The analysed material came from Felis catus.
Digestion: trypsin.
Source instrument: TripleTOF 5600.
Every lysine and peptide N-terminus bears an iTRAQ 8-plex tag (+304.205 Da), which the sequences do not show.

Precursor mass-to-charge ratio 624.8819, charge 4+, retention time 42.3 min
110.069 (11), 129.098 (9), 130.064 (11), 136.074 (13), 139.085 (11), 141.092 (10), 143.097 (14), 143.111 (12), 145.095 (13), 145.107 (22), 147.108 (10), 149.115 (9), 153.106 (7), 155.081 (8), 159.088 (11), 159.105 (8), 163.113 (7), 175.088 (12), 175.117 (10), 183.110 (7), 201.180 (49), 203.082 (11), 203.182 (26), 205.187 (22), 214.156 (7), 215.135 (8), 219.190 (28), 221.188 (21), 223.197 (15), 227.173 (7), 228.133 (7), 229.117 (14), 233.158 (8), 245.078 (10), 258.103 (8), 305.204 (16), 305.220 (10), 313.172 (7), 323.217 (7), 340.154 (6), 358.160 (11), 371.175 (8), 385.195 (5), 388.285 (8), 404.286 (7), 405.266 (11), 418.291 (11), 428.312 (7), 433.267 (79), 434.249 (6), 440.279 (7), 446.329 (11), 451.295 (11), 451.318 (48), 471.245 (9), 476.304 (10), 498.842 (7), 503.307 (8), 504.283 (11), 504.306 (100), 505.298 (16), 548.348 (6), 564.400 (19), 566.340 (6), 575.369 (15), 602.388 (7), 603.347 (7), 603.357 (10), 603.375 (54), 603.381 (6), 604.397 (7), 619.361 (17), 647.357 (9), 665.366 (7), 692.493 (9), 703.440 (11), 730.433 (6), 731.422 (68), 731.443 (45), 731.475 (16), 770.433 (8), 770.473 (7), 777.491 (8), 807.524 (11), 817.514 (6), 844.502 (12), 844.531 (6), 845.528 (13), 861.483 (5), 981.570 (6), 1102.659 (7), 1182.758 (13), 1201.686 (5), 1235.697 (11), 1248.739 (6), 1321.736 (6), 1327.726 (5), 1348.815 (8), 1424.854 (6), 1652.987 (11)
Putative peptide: QAVQILDELADKLK, probability 0.99
Calculated mass: 2495.5091 Da | Backbone bonds with an ion: 10 of 13 | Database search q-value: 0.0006 | Species: Felis catus | Neutral mass: 2495.498 Da
Fragment matches:
int(LDE)	358.160
b1	433.267
y1	451.318
int(ILDE)	471.245
b2	504.306
y2	564.400
b3	603.375
a4	703.440
b4	731.443
y8 2+	770.473
b5	844.531
y5	1182.758
b8	1201.686
y9	1652.987